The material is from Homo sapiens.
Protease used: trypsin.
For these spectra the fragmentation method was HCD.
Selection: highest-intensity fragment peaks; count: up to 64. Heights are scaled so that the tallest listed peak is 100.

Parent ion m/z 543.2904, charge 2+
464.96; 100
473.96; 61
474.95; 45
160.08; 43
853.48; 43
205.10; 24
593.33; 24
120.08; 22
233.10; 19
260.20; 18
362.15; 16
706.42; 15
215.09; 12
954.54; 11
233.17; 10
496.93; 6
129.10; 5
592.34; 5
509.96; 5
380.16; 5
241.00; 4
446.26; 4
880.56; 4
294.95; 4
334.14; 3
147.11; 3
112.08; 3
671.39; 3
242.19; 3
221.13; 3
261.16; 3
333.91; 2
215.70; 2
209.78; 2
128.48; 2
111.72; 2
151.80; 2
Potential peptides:
1. MTFLFAN(deam)LK - 99%
PTMs: deamidation on N7; Formula: C52H80N10O13S; Theoretical neutral mass: 1084.5627 Da; Precursor mass error: +3.3 ppm; Bonds covered: 7 of 8
Assignments: 120.08 = imm. F, 129.10 = y1-H2O, 147.11 = y1, 205.10 = a2, 215.09 = b2-H2O, 233.10 = b2, 233.17 = int. FL-CO, 242.19 = y2-H2O, 260.20 = y2, 261.16 = int. FL, 334.14 = int. FAN(deam), 362.15 = b3-H2O, 380.16 = b3, 446.26 = y4, 593.33 = y5, 706.42 = y6, 853.48 = y7, 954.54 = y8